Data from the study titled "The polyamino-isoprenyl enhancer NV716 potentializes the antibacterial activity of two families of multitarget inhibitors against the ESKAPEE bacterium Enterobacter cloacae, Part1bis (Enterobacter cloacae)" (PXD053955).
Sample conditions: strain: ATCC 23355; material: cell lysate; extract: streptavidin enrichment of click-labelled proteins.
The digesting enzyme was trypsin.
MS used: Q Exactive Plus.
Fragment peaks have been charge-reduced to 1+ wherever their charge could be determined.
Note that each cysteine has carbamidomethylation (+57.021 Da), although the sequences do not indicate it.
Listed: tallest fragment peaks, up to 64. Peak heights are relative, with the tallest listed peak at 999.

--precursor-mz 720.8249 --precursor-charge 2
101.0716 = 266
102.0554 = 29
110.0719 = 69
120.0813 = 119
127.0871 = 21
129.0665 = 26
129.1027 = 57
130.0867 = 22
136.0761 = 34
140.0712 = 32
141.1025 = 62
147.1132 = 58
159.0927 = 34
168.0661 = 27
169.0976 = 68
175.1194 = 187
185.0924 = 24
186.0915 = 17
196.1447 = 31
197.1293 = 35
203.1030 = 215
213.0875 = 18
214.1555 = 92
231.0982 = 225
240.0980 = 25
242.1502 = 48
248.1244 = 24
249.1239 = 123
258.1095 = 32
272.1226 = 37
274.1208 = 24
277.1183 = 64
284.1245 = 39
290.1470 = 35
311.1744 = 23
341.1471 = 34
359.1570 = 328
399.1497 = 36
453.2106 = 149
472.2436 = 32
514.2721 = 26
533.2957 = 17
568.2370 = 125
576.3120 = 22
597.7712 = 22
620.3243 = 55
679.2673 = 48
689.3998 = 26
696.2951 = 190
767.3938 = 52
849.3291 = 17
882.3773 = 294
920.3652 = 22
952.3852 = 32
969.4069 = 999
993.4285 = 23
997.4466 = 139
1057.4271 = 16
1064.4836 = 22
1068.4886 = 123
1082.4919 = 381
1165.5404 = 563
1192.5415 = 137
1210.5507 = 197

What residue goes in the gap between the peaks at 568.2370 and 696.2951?
Subtraction gives 128.0581, which matches the residue mass of glutamine (Q) (128.0586).

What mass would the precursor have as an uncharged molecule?
The neutral mass is 1439.635 Da, from (m/z − 1.00728) × 2.

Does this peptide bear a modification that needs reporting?
None to report.

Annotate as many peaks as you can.
969.4069 -> y7+; 1082.4919 -> y8+; 359.1570 -> b3+; 882.3773 -> y6+; 101.0716 -> Imm-Q; 231.0982 -> b2+; 203.1030 -> a2+; 1210.5507 -> y9+; 696.2951 -> y5+; 175.1194 -> y1+; 453.2106 -> y3+; 1192.5415 -> y9-H2O+; 568.2370 -> y4+; 214.1555 -> internal QI-CO; 679.2673 -> y5-NH3+; 242.1502 -> internal QI; 290.1470 -> y2+; 136.0761 -> Imm-Y; 341.1471 -> b3-H2O+; 159.0927 -> Imm-W; 952.3852 -> y7-NH3+; 258.1095 -> internal EQ; 472.2436 -> b4+; 102.0554 -> Imm-E; 240.0980 -> internal EQ-H2O; 274.1208 -> internal SW; 1064.4836 -> y8-H2O+; 213.0875 -> b2-H2O+

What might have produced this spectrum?
TEQISWQDYDR, probability 0.99

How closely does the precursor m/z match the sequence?
The theoretical m/z is 720.8231, which gives an error of +2.4 ppm.

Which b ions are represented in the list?
b2, b3 and b4.